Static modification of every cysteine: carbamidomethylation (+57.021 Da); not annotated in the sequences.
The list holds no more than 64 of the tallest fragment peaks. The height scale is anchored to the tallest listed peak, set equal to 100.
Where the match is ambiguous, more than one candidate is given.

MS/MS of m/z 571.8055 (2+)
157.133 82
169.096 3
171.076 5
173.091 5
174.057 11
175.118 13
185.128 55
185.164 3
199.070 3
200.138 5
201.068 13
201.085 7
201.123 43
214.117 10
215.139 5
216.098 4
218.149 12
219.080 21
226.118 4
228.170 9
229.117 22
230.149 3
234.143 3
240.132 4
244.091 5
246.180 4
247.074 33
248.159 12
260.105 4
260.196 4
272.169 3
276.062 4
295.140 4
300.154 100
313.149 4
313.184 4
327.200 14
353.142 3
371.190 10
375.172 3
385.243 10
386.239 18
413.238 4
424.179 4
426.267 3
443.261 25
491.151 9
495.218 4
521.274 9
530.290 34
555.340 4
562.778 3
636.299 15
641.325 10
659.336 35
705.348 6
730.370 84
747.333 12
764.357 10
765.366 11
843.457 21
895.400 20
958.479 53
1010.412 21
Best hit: ALDIAESGPAAK (99%)
Calculated mass: 1141.5979 Da; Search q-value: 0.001; Observed mass: 1141.596 Da
Fragment ions:
a2 157.133
int(PA) 169.096
int(AE-CO) 173.091
b2 185.128
y2-H2O 200.138
int(AE) 201.085
y2-NH3 201.123
y2 218.149
int(GPA) 226.118
int(LD) 229.117
int(PAA) 240.132
b3 300.154
int(SGPA) 313.149
a4 385.243
y4 386.239
b4 413.238
y5 443.261
y6 530.290
y7-H2O 641.325
y7 659.336
y8 730.370
y9 843.457
y10 958.479

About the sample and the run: Protease for the digest: trypsin. Data acquired on Q Exactive.